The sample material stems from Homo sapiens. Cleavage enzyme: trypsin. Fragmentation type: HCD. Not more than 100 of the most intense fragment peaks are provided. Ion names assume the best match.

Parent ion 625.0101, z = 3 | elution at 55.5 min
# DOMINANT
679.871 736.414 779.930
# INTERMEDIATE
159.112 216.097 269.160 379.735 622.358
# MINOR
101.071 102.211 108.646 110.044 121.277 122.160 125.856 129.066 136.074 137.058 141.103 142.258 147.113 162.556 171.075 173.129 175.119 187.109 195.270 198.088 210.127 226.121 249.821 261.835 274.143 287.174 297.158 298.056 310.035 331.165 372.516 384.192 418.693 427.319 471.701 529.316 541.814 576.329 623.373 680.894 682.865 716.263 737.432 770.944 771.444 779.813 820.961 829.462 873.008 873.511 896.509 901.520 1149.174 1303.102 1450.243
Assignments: [(101.071, "a2"), (129.066, "b2"), (159.112, "int SV-CO"), (175.119, "y1"), (187.109, "int SV"), (198.088, "b3-H2O"), (216.097, "b3"), (297.158, "b4-H2O"), (379.735, "y6^2"), (622.358, "y11^2"), (679.871, "y12^2"), (736.414, "y13^2"), (779.930, "y14^2"), (829.462, "y15^2")]
Call: AGSVSLDSVLADVRSLQR [0.99]
Modified residues: none
Theoretical neutral mass: 1872.0065 Da
Share of listed intensity explained: 64%
Neutral mass: 1872.008 Da